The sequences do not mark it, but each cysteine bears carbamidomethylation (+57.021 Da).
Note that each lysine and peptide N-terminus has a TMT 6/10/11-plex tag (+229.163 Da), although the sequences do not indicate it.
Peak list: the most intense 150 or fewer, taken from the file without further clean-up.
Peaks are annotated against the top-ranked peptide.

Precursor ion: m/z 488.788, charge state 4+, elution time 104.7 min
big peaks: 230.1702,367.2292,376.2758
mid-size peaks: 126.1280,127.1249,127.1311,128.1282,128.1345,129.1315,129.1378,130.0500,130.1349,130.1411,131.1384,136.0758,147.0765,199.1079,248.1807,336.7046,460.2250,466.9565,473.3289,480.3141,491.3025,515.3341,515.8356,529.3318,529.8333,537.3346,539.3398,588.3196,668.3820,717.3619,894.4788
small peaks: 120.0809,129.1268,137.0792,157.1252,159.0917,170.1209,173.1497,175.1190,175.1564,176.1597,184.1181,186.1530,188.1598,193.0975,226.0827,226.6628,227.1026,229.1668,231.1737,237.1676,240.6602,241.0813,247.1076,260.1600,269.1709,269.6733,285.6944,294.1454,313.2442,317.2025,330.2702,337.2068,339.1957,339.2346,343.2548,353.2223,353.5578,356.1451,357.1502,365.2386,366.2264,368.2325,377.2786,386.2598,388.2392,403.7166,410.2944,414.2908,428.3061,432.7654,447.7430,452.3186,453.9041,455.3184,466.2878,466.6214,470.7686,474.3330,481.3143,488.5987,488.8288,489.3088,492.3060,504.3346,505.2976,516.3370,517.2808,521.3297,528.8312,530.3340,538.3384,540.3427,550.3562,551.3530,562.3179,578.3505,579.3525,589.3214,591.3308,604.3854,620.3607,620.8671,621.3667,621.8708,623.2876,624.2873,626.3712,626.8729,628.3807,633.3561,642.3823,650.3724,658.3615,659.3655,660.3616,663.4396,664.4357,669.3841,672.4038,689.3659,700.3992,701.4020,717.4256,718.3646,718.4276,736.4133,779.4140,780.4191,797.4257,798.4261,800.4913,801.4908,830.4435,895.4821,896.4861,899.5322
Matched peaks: 376.2758 = y1 +K, 539.3398 = y2 +Y, 668.3820 = y3 +E, 797.4257 = y4 +E, 894.4788 = y5 +P, 447.7430 = y5++, 626.3712 = y6++ +K, 736.4133 = y8++ +GY, 367.2292 = b1 +H, 184.1181 = b1++, 480.3141 = b2 +L, 240.6602 = b2++, 537.3346 = b3 +G, 269.1709 = b3++, 700.3992 = b4 +Y, 529.3318 = b5++ +K, 353.2223 = b5+++, 642.3823 = b7++ +PE, 521.3297 = y2-H2O, 650.3724 = y3-H2O, 779.4140 = y4-H2O, 339.2346 = a1, 452.3186 = a2, 672.4038 = a4, 356.1451 = PEE internal, 578.3505 = GYK internal, 136.0758 = immonium Y, 230.1702 = cleaved tag, 126.1280 = reporter, 127.1249 = reporter, 127.1311 = reporter, 128.1282 = reporter, 128.1345 = reporter, 129.1268 = reporter, 129.1315 = reporter, 129.1378 = reporter, 130.1349 = reporter, 130.1411 = reporter, 131.1384 = reporter, 137.0792 = immonium Y 13C, 231.1737 = cleaved tag 13C, 269.6733 = b3++ 13C, 353.5578 = b5+++ 13C, 357.1502 = PEE internal 13C, 368.2325 = b1 13C, 377.2786 = y1 13C, 481.3143 = b2 13C, 529.8333 = b5++ 13C, 530.3340 = b5++ 13C2, 538.3384 = b3 13C, 540.3427 = y2 13C, 579.3525 = GYK internal 13C, 626.8729 = y6++ 13C, 669.3841 = y3 13C, 701.4020 = b4 13C, 780.4191 = y4-H2O 13C, 798.4261 = y4 13C, 895.4821 = y5 13C, 896.4861 = y5 13C2
Best match: HLGYKPEEYK picked at isotope +1
Probability: 0.90
Formula: C83[13C]12H146N17[15N]3O23 | Monoisotopic mass: 1950.1183 Da | Cleavages seen: 9 of 9 | Order not fixed by the main ion series: none

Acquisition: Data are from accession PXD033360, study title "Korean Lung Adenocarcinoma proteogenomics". Sample from Homo sapiens. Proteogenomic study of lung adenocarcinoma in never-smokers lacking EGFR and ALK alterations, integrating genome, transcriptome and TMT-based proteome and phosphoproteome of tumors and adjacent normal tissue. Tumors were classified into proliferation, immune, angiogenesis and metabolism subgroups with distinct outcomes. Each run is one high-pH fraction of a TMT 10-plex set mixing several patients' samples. The sample: material: lung tissue; clinical group: never-smoker lung adenocarcinoma without EGFR or ALK alteration; extract: tryptic peptides, high-pH reversed-phase fraction, global proteome; fraction: 23. Cleaved with trypsin. Run on Q Exactive, fragmented with HCD.